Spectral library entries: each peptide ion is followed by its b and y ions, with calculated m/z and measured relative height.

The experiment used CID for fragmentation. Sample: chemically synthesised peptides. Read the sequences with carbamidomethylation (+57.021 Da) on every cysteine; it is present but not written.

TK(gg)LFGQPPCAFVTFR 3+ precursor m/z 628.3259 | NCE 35
- mass=322.187, height=10 y2
- mass=344.193, height=20 b2
- mass=395.216, height=20 b6²⁺
- mass=423.235, height=30 y3
- mass=443.743, height=20 b7²⁺
- mass=457.277, height=10 b3
- mass=492.269, height=10 b8²⁺
- mass=499.250, height=10 y8²⁺
- mass=522.303, height=40 y4
- mass=547.776, height=1000 y9²⁺
- mass=572.284, height=30 b9²⁺
- mass=604.345, height=30 b4
- mass=607.803, height=40 b10²⁺
- mass=661.367, height=10 b5
- mass=669.372, height=40 y5
- mass=681.337, height=30 b11²⁺
- mass=713.850, height=30 y12²⁺
- mass=730.871, height=20 b12²⁺
- mass=740.409, height=30 y6
- mass=770.392, height=50 y13²⁺
- mass=789.425, height=440 b6
- mass=900.440, height=10 y7
- mass=997.492, height=60 y8
- mass=1094.545, height=30 y9

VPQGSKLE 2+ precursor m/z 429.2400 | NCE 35
- mass=148.060, height=20 y1
- mass=197.128, height=40 b2
- mass=261.145, height=20 y2
- mass=325.187, height=20 b3
- mass=331.179, height=50 y6²⁺
- mass=379.706, height=1000 y7²⁺
- mass=533.293, height=100 y5
- mass=597.336, height=20 b6
- mass=661.352, height=60 y6
- mass=710.420, height=20 b7
- mass=758.404, height=20 y7

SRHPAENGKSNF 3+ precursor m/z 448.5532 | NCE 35
- mass=166.086, height=76 y1
- mass=191.103, height=15 b3²⁺
- mass=239.630, height=61 b4²⁺
- mass=244.140, height=121 b2
- mass=275.148, height=455 b5²⁺
- mass=280.129, height=30 y2
- mass=339.670, height=288 b6²⁺
- mass=367.161, height=45 y3
- mass=381.199, height=773 b3
- mass=396.691, height=121 b7²⁺
- mass=425.202, height=61 b8²⁺
- mass=433.704, height=364 y8²⁺
- mass=482.230, height=1000 y9²⁺
- mass=489.249, height=45 b9²⁺
- mass=495.256, height=15 y4
- mass=532.765, height=76 b10²⁺
- mass=549.289, height=45 b5
- mass=550.760, height=30 y10²⁺
- mass=589.787, height=151 b11²⁺
- mass=666.321, height=151 y6
- mass=678.332, height=30 b6
- mass=795.363, height=348 y7
- mass=866.400, height=30 y8

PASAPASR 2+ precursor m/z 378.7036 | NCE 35
- mass=169.097, height=340 b2
- mass=215.624, height=50 y4²⁺
- mass=256.129, height=100 b3
- mass=327.166, height=170 b4
- mass=330.177, height=10 y7²⁺
- mass=333.188, height=20 y3
- mass=430.241, height=540 y4
- mass=495.256, height=10 b6
- mass=501.278, height=110 y5
- mass=588.310, height=1000 y6
- mass=659.347, height=180 y7

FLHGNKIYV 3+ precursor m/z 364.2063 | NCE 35
- mass=118.086, height=110 y1
- mass=199.613, height=40 b3²⁺
- mass=261.160, height=40 b2
- mass=281.150, height=90 y2
- mass=347.200, height=60 y6²⁺
- mass=349.193, height=1000 b6²⁺
- mass=398.219, height=60 b3
- mass=405.735, height=120 b7²⁺
- mass=415.730, height=150 y7²⁺
- mass=455.240, height=70 b4
- mass=472.272, height=820 y8²⁺
- mass=487.266, height=350 b8²⁺
- mass=522.329, height=20 y4
- mass=693.393, height=40 y6
- mass=697.378, height=30 b6
- mass=810.462, height=20 b7

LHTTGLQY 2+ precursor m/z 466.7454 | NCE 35
- mass=182.081, height=510 y1
- mass=251.150, height=30 b2
- mass=310.140, height=110 y2
- mass=312.179, height=30 b6²⁺
- mass=352.198, height=20 b3
- mass=376.208, height=420 b7²⁺
- mass=453.246, height=20 b4
- mass=510.267, height=20 b5
- mass=581.293, height=10 y5
- mass=623.351, height=310 b6
- mass=682.341, height=20 y6
- mass=751.410, height=1000 b7

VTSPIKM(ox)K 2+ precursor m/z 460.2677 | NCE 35
- mass=147.113, height=20 y1
- mass=201.123, height=170 b2
- mass=268.167, height=10 y4²⁺
- mass=294.148, height=60 y2
- mass=316.694, height=100 y5²⁺
- mass=360.210, height=1000 y6²⁺
- mass=385.208, height=20 b4
- mass=387.215, height=10 b7²⁺
- mass=410.733, height=390 y7²⁺
- mass=422.243, height=50 y3
- mass=498.292, height=10 b5
- mass=535.327, height=20 y4
- mass=626.387, height=20 b6
- mass=632.380, height=480 y5
- mass=719.412, height=540 y6
- mass=773.423, height=40 b7
- mass=820.460, height=60 y7

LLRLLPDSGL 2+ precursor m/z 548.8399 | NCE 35
- mass=189.123, height=20 y2
- mass=227.175, height=20 b2
- mass=276.155, height=30 y3
- mass=383.277, height=60 b3
- mass=411.266, height=10 b7²⁺
- mass=435.756, height=20 y8²⁺
- mass=454.782, height=100 b8²⁺
- mass=483.293, height=420 b9²⁺
- mass=488.235, height=910 y5
- mass=492.298, height=60 y9²⁺
- mass=496.361, height=90 b4
- mass=601.319, height=50 y6
- mass=609.445, height=1000 b5
- mass=706.497, height=20 b6
- mass=714.403, height=50 y7
- mass=821.524, height=70 b7
- mass=870.504, height=70 y8
- mass=908.556, height=70 b8
- mass=965.578, height=70 b9
- mass=983.588, height=20 y9

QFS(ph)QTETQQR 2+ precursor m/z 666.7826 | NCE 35
- mass=276.134, height=60 b2
- mass=303.178, height=240 y2
- mass=331.167, height=10 y5²⁺
- mass=381.691, height=100 y6²⁺
- mass=431.236, height=270 y3
- mass=443.133, height=50 b3
- mass=445.720, height=30 y7²⁺
- mass=529.219, height=60 y8²⁺
- mass=532.284, height=1000 y4
- mass=571.191, height=30 b4
- mass=602.753, height=50 y9²⁺
- mass=661.326, height=160 y5
- mass=762.374, height=430 y6
- mass=801.281, height=50 b6
- mass=890.433, height=100 y7
- mass=902.329, height=20 b7
- mass=1030.388, height=10 b8
- mass=1057.431, height=100 y8
- mass=1158.446, height=10 b9

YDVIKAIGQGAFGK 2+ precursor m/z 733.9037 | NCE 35
- mass=279.098, height=170 b2
- mass=332.674, height=20 y7²⁺
- mass=351.203, height=120 y3
- mass=378.166, height=430 b3
- mass=422.240, height=30 y4
- mass=479.261, height=150 y5
- mass=488.782, height=140 y10²⁺
- mass=491.250, height=140 b4
- mass=545.324, height=130 y11²⁺
- mass=594.859, height=490 y12²⁺
- mass=607.320, height=80 y6
- mass=619.345, height=50 b5
- mass=632.340, height=20 b12²⁺
- mass=652.372, height=50 y13²⁺
- mass=660.851, height=20 b13²⁺
- mass=664.341, height=730 y7
- mass=690.382, height=310 b6
- mass=777.425, height=510 y8
- mass=803.466, height=290 b7
- mass=848.462, height=1000 y9
- mass=860.488, height=60 b8
- mass=976.557, height=640 y10
- mass=988.546, height=70 b9
- mass=1045.568, height=20 b10
- mass=1089.641, height=160 y11
- mass=1116.605, height=90 b11
- mass=1188.710, height=20 y12
- mass=1263.673, height=100 b12
- mass=1320.695, height=40 b13

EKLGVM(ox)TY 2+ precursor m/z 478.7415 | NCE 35
- mass=182.081, height=556 y1
- mass=283.129, height=1000 y2
- mass=337.681, height=167 b6²⁺
- mass=371.229, height=56 b3
- mass=388.205, height=111 b7²⁺
- mass=430.164, height=667 y3
- mass=527.319, height=56 b5
- mass=529.233, height=56 y4
- mass=586.254, height=278 y5
- mass=674.354, height=111 b6
- mass=699.338, height=1000 y6
- mass=775.402, height=167 b7

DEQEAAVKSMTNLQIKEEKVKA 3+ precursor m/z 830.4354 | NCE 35
- mass=245.077, height=54 b2
- mass=317.218, height=54 y3
- mass=373.135, height=108 b3
- mass=416.250, height=54 y7²⁺
- mass=445.313, height=81 y4
- mass=502.178, height=135 b4
- mass=536.822, height=27 y9²⁺
- mass=545.248, height=54 b10²⁺
- mass=573.215, height=81 b5
- mass=574.356, height=162 y5
- mass=593.364, height=81 y10²⁺
- mass=644.252, height=270 b6
- mass=650.385, height=54 y11²⁺
- mass=652.793, height=54 b12²⁺
- mass=700.909, height=162 y12²⁺
- mass=703.398, height=297 y6
- mass=709.335, height=135 b13²⁺
- mass=743.321, height=703 b7
- mass=766.429, height=243 y13²⁺
- mass=773.364, height=216 b14²⁺
- mass=809.945, height=621 y14²⁺
- mass=871.416, height=54 b8
- mass=873.993, height=730 y15²⁺
- mass=923.527, height=567 y16²⁺
- mass=944.578, height=270 y8
- mass=958.448, height=594 b9
- mass=994.564, height=703 y18²⁺
- mass=1022.996, height=135 b18²⁺
- mass=1059.085, height=216 y19²⁺
- mass=1072.636, height=162 y9
- mass=1087.044, height=540 b19²⁺
- mass=1089.488, height=81 b10
- mass=1123.115, height=189 y20²⁺
- mass=1136.578, height=1000 b20²⁺
- mass=1185.720, height=54 y10
- mass=1190.536, height=27 b11
- mass=1304.579, height=54 b12
- mass=1400.811, height=27 y12
- mass=1417.663, height=54 b13
- mass=1658.805, height=27 b15

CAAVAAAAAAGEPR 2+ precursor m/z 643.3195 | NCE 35
- mass=232.075, height=60 b2
- mass=272.172, height=710 y2
- mass=303.112, height=350 b3
- mass=401.214, height=570 y3
- mass=402.181, height=380 b4
- mass=458.236, height=1000 y4
- mass=473.218, height=220 b5
- mass=492.267, height=20 y11²⁺
- mass=527.786, height=60 y12²⁺
- mass=529.273, height=620 y5
- mass=544.255, height=290 b6
- mass=563.304, height=20 y13²⁺
- mass=600.310, height=530 y6
- mass=615.292, height=550 b7
- mass=671.347, height=500 y7
- mass=686.329, height=420 b8
- mass=742.384, height=400 y8
- mass=757.366, height=610 b9
- mass=813.421, height=460 y9
- mass=828.403, height=920 b10
- mass=884.458, height=810 y10
- mass=885.425, height=940 b11
- mass=983.527, height=200 y11
- mass=1014.467, height=790 b12
- mass=1054.564, height=110 y12
- mass=1111.520, height=30 b13

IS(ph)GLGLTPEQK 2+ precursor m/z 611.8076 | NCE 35
- mass=275.171, height=60 y2
- mass=281.090, height=20 b2
- mass=338.111, height=20 b3
- mass=386.714, height=10 y7²⁺
- mass=404.214, height=20 y3
- mass=451.195, height=140 b4
- mass=471.766, height=30 y9²⁺
- mass=501.267, height=700 y4
- mass=508.217, height=140 b5
- mass=555.266, height=650 y10²⁺
- mass=602.314, height=1000 y5
- mass=621.301, height=10 b6
- mass=715.398, height=100 y6
- mass=722.348, height=70 b7
- mass=772.420, height=420 y7
- mass=885.504, height=20 y8
- mass=942.525, height=60 y9
- mass=948.444, height=40 b9
- mass=1076.502, height=30 b10
- mass=1109.524, height=20 y10